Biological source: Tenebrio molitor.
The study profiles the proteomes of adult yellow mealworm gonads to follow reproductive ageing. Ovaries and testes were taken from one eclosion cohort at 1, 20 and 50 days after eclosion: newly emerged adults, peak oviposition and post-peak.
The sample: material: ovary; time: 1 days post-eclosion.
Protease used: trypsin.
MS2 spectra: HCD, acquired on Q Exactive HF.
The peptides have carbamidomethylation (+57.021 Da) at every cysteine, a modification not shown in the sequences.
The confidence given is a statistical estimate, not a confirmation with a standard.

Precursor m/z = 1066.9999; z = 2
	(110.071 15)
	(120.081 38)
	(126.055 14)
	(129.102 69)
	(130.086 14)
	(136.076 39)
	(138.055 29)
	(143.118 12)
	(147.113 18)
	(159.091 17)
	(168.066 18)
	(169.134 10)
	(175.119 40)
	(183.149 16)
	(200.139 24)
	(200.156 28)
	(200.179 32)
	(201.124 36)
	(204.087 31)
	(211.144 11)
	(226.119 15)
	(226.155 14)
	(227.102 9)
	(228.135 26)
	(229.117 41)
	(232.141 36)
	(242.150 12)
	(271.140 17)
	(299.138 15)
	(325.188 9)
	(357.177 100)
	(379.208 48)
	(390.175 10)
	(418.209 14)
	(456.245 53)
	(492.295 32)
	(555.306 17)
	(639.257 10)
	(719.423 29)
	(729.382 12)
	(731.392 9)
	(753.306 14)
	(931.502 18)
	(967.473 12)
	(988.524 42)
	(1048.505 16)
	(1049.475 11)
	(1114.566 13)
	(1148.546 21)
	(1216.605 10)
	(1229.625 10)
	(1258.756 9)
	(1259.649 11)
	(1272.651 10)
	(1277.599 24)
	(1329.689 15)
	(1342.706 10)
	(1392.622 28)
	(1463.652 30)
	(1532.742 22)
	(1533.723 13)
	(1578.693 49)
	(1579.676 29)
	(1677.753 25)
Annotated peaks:
120.08,immonium F
175.12,y1
200.14,int. QV-CO
201.12,a2
228.14,int. QV
229.12,b2
232.14,y2
242.15,int. LQ
357.18,b3
379.21,y3
456.25,b4
492.30,y4
555.31,b5
719.42,y6
931.50,y8
988.52,y9
1148.55,y10
1277.60,y11
1392.62,y12
1463.65,y13
1578.69,y14
1677.75,y15
Sequence: DLQVVDADECGPDNIIFGR
Confidence: secure, 99%
Close rivals: none in contention
PTMs: only the fixed ones | Error: +0.4 ppm | Backbone bonds with an ion: 15 of 18 | Protein's organism: Tenebrio molitor